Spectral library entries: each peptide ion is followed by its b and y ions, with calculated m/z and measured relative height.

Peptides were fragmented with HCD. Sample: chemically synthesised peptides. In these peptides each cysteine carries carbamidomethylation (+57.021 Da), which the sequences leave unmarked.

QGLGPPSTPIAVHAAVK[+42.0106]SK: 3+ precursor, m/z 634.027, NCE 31
147.113 / 0.100 [y1+]
186.087 / 0.240 [b2+]
234.145 / 0.100 [y2+]
299.171 / 0.340 [b3+]
356.193 / 0.090 [b4+]
391.730 / 0.240 [y7++]
404.250 / 0.150 [y3+]
441.264 / 0.040 [y8++]
453.246 / 0.010 [b5+]
476.782 / 0.070 [y9++]
503.319 / 0.070 [y4+]
574.356 / 0.160 [y5+]
581.851 / 0.380 [y11++]
632.375 / 0.170 [y12++]
645.393 / 0.310 [y6+]
675.891 / 0.140 [y13++]
724.417 / 0.720 [y14++]
738.378 / 0.020 [b8+]
748.915 / 0.010 [b16++]
772.943 / 1.000 [y15++]
782.452 / 0.370 [y7+]
801.454 / 0.270 [y16++]
857.996 / 0.060 [y17++]
881.520 / 0.130 [y8+]
886.507 / 0.040 [y18++]
952.557 / 0.150 [y9+]
1065.641 / 0.050 [y10+]
1162.694 / 0.410 [y11+]
1263.742 / 0.050 [y12+]
1350.774 / 0.040 [y13+]
1447.827 / 0.110 [y14+]

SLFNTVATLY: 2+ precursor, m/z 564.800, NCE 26
182.081 / 1.000 [y1+]
201.123 / 0.120 [b2+]
295.165 / 0.260 [y2+]
396.213 / 0.050 [y3+]
467.250 / 0.070 [y4+]
563.282 / 0.050 [b5+]
662.351 / 0.090 [b6+]
834.436 / 0.100 [b8+]
947.520 / 0.050 [b9+]

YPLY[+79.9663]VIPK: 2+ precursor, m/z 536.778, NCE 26
147.113 / 0.020 [y1+]
244.166 / 0.220 [y2+]
261.123 / 0.070 [b2+]
357.250 / 0.010 [y3+]
374.207 / 0.020 [b3+]
406.720 / 0.030 [y6++]
455.246 / 1.000 [y7++]
456.318 / 0.010 [y4+]
617.237 / 0.020 [b4+]
699.348 / 0.060 [y5+]
716.305 / 0.050 [b5+]
812.432 / 0.180 [y6+]
829.390 / 0.140 [b6+]
909.485 / 0.120 [y7+]

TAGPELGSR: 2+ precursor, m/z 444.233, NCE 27
173.092 / 0.360 [b2+]
175.119 / 0.020 [y1+]
230.114 / 0.090 [b3+]
262.151 / 0.020 [y2+]
319.172 / 0.250 [y3+]
329.680 / 0.460 [y6++]
358.190 / 0.430 [y7++]
393.709 / 0.060 [y8++]
432.257 / 0.180 [y4+]
561.299 / 0.150 [y5+]
658.352 / 0.260 [y6+]
715.373 / 1.000 [y7+]
786.410 / 0.070 [y8+]

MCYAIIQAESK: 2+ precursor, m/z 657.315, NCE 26
147.113 / 0.020 [y1+]
234.145 / 0.110 [y2+]
292.078 / 0.940 [b2+]
363.187 / 0.050 [y3+]
434.225 / 0.140 [y4+]
455.142 / 0.290 [b3+]
511.779 / 0.030 [y9++]
526.179 / 0.290 [b4+]
562.283 / 0.220 [y5+]
591.795 / 0.230 [y10++]
639.263 / 0.160 [b5+]
675.367 / 0.590 [y6+]
752.347 / 0.040 [b6+]
788.451 / 0.410 [y7+]
859.488 / 0.550 [y8+]
880.406 / 0.020 [b7+]
951.443 / 0.020 [b8+]
1022.552 / 1.000 [y9+]
1080.485 / 0.010 [b9+]
1182.582 / 0.130 [y10+]

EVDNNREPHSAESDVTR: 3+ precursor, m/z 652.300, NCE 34
175.119 / 0.140 [y1+]
229.118 / 0.030 [b2+]
276.167 / 0.020 [y2+]
375.235 / 0.250 [y3+]
429.191 / 0.020 [b7++]
490.262 / 0.040 [y4+]
501.236 / 0.120 [y9++]
546.247 / 0.120 [b9++]
549.762 / 0.170 [y10++]
577.294 / 0.180 [y5+]
589.763 / 0.070 [b10++]
625.281 / 0.030 [b11++]
689.803 / 0.020 [b12++]
692.334 / 0.040 [y12++]
706.337 / 0.190 [y6+]
728.332 / 0.080 [b6+]
749.356 / 0.050 [y13++]
777.374 / 0.330 [y7+]
790.832 / 0.070 [b14++]
806.377 / 0.140 [y14++]
840.366 / 0.090 [b15++]
857.375 / 0.330 [b7+]
863.891 / 0.350 [y15++]
864.406 / 1.000 [y8+]
913.425 / 0.030 [y16++]
954.428 / 0.060 [b8+]
1001.465 / 0.060 [y9+]
1091.486 / 0.030 [b9+]
1098.517 / 0.040 [y10+]
1227.560 / 0.020 [y11+]

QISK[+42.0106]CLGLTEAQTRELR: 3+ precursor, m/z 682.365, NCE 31
175.119 / 0.090 [y1+]
242.150 / 0.100 [b2+]
288.203 / 0.150 [y2+]
329.182 / 0.030 [b3+]
437.249 / 0.080 [y7++]
499.287 / 0.020 [b4+]
501.770 / 0.020 [y8++]
552.294 / 0.100 [y9++]
608.836 / 0.090 [y10++]
637.347 / 0.560 [y11++]
693.889 / 0.420 [y12++]
773.904 / 0.860 [y13++]
858.957 / 0.170 [y14++]
902.473 / 1.000 [y15++]
959.015 / 0.050 [y16++]

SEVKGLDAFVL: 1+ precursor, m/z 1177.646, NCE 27
217.082 / 0.090 [b2+]
316.150 / 0.110 [b3+]
444.245 / 0.050 [b4+]
501.267 / 0.160 [b5+]
614.351 / 0.390 [b6+]
729.378 / 0.510 [b7+]
800.415 / 0.330 [b8+]
862.503 / 0.260 [y8+]
947.483 / 0.740 [b9+]
961.572 / 0.200 [y9+]
1046.552 / 1.000 [b10+]

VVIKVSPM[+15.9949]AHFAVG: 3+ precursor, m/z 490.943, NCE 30
175.108 / 0.230 [y2+]
199.144 / 0.660 [b2+]
312.228 / 0.100 [b3+]
362.242 / 0.010 [b7++]
393.213 / 0.010 [y4+]
423.202 / 0.020 [y8++]
440.323 / 0.080 [b4+]
530.272 / 0.030 [y5+]
539.392 / 0.110 [b5+]
539.807 / 0.830 [b10++]
580.300 / 0.110 [y11++]
601.309 / 0.020 [y6+]
613.342 / 0.670 [b11++]
626.424 / 0.080 [b6+]
636.842 / 0.170 [y12++]
648.860 / 1.000 [b12++]
686.376 / 0.040 [y13++]
698.394 / 0.060 [b13++]
845.397 / 0.070 [y8+]
870.512 / 0.020 [b8+]
932.429 / 0.090 [y9+]
941.549 / 0.060 [b9+]
1031.498 / 0.110 [y10+]
1159.593 / 0.010 [y11+]

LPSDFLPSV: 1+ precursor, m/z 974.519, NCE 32
205.118 / 0.030 [y2+]
211.144 / 0.090 [b2+]
298.176 / 0.030 [b3+]
302.171 / 0.340 [y3+]
413.203 / 0.170 [b4+]
415.255 / 0.100 [y4+]
560.271 / 1.000 [b5+]
673.356 / 0.320 [b6+]
770.408 / 0.040 [b7+]

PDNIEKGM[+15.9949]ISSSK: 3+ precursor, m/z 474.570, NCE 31
147.113 / 0.430 [y1+]
213.087 / 0.550 [b2+]
234.145 / 0.220 [y2+]
261.150 / 0.020 [y5++]
321.177 / 0.190 [y3+]
327.130 / 0.490 [b3+]
334.668 / 0.030 [y6++]
363.179 / 0.020 [y7++]
377.690 / 0.030 [b7++]
408.209 / 0.350 [y4+]
427.226 / 0.170 [y8++]
440.214 / 0.180 [b4+]
451.208 / 0.070 [b8++]
491.747 / 0.240 [y9++]
521.293 / 0.230 [y5+]
548.289 / 0.210 [y10++]
569.257 / 0.130 [b5+]
594.782 / 0.020 [b11++]
605.311 / 0.550 [y11++]
638.298 / 0.010 [b12++]
662.824 / 1.000 [y12++]
668.328 / 0.120 [y6+]
697.352 / 0.020 [b6+]
725.350 / 0.380 [y7+]
754.373 / 0.020 [b7+]
853.445 / 0.150 [y8+]
982.487 / 0.150 [y9+]
1095.571 / 0.010 [y10+]